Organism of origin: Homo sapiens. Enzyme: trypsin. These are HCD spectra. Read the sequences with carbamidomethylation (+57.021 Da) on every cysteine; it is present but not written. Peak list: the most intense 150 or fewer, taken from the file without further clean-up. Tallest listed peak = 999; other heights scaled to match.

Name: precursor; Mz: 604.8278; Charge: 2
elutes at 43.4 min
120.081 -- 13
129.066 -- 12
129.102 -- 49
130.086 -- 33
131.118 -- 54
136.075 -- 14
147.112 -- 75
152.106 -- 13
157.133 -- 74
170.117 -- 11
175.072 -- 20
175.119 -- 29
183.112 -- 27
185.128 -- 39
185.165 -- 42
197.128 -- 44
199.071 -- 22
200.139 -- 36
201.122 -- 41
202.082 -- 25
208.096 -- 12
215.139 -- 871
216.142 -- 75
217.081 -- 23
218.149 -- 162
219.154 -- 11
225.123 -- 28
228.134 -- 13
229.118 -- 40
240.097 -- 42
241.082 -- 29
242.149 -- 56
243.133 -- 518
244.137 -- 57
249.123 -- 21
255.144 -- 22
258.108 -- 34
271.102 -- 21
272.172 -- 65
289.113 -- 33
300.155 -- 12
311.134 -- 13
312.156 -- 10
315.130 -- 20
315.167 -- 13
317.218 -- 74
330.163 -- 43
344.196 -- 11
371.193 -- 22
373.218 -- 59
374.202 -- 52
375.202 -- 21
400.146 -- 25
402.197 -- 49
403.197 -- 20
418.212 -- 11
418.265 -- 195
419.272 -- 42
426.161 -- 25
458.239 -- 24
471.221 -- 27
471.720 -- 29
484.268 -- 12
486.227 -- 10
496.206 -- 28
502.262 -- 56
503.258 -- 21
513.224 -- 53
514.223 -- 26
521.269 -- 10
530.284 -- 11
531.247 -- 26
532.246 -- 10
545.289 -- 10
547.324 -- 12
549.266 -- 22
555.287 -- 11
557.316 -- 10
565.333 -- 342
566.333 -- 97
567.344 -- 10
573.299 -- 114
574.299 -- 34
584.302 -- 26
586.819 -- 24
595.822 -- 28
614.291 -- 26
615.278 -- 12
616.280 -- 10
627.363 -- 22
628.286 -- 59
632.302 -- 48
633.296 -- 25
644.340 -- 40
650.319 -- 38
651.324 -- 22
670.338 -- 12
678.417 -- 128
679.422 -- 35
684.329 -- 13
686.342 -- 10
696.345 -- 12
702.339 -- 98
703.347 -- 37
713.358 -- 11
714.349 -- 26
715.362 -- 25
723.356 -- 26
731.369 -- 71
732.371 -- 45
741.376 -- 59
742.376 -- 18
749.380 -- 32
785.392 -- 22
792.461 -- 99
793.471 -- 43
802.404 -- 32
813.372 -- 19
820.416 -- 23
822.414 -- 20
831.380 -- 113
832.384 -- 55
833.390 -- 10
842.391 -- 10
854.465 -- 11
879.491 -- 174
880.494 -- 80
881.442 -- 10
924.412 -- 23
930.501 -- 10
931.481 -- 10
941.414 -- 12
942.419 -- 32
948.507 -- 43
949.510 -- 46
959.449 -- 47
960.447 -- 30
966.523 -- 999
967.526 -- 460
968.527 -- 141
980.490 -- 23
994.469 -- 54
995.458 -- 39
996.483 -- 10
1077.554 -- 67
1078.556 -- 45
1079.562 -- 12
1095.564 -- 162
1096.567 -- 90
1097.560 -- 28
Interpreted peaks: 120.081 F immonium; 129.102 y1-H2O; 130.086 y1-NH3; 147.112 y1; 175.072 SS internal; 199.071 Q(+0.98)S-H2O internal; 200.139 y2-H2O; 201.122 y2-NH3; 202.082 SN internal; 215.139 a2; 216.142 a2 M+1; 217.081 Q(+0.98)S internal; 218.149 y2; 219.154 y2 M+1; 225.123 b2-H2O; 228.134 NI internal; 243.133 b2; 244.137 b2 M+1; 249.123 FT internal; 271.102 SSN-H2O internal; 289.113 SSN internal; 312.156 b3-H2O; 315.167 SNI internal; 317.218 y3; 330.163 b3; 375.202 NIF internal; 402.197 SSNI internal; 403.197 SSNI internal M+1; 418.265 y4; 419.272 y4 M+1; 513.224 b5-H2O; 514.223 b5-H2O M+1; 547.324 y5-H2O; 565.333 y5; 566.333 y5 M+1; 595.822 p-H2O++; 678.417 y6; 679.422 y6 M+1; 792.461 y7; 793.471 y7 M+1; 879.491 y8; 880.494 y8 M+1; 948.507 y9-H2O; 949.510 y9-H2O M+1; 966.523 y9; 967.526 y9 M+1; 968.527 y9 M+2; 1077.554 y10-H2O; 1078.556 y10-H2O M+1; 1079.562 y10-H2O M+2; 1095.564 y10; 1096.567 y10 M+1
Proposed sequence: LQ(+0.98)SSNIFTVAK, confident, 99%
Modifications: deamidation on Q2
Chemical formula: C54H89N13O18
Calculated monoisotopic mass: 1207.6449 Da
Error: -3.1 ppm
Bonds covered: 10 of 10
Source protein: AP-1 complex subunit beta-1 (AP1B1, Q10567)
Position in protein: 877-887
Species: Homo sapiens
Measured neutral mass: 1207.641 Da
Order taken from the database: none